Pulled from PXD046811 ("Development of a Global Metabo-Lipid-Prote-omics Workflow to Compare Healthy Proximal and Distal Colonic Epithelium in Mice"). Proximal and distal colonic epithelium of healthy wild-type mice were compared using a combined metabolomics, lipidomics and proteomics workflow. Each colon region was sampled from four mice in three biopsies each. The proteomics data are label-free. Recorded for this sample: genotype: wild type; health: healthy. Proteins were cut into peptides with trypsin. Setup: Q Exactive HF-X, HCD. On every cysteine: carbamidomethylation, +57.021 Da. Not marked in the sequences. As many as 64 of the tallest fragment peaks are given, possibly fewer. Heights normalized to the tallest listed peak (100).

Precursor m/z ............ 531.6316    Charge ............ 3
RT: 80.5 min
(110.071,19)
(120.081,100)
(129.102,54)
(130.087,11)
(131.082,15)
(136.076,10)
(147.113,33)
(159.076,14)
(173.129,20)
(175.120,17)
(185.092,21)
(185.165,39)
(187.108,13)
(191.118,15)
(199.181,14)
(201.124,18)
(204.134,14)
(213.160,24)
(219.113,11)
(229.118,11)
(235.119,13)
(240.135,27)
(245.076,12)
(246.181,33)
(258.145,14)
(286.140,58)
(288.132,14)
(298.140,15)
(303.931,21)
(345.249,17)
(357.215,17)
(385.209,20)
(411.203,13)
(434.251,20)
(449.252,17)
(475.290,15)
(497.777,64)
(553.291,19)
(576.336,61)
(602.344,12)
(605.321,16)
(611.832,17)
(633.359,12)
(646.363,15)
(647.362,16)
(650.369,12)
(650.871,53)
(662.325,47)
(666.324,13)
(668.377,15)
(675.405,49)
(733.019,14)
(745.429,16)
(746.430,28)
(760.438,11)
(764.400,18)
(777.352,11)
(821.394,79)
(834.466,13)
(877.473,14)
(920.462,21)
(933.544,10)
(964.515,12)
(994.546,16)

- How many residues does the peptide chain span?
  A total of 15 residues.

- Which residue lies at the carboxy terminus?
  K = lysine.

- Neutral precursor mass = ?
  M = (m/z − 1.00728) × 3 = 1591.873 Da.

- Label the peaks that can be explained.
  y9++ 497.777; y1-H2O 129.102; y1 147.113; b3-H2O 240.135; y10-H2O++ 553.291; imm(H) 110.071; y8++ 449.252; y11++ 611.832; y9 994.546; y12++ 668.377; b3 258.145; y2 204.134; y2-NH3 187.108; b12++ 602.344; y7 760.438; y1-NH3 130.087

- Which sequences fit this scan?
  {"GSIIVEPHVTAVWGK": "99%"}

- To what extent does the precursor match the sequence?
  Calculation gives m/z 531.6314, hence an error of +0.5 ppm.

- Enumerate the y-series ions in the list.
  y1, y2, y7, y8, y9, y11 and y12.

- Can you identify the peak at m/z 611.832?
  The ion y11++ accounts for m/z 611.832: the last 11 residues (VEPHVTAVWGK), charge 2+.

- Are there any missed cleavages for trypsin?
  It has none.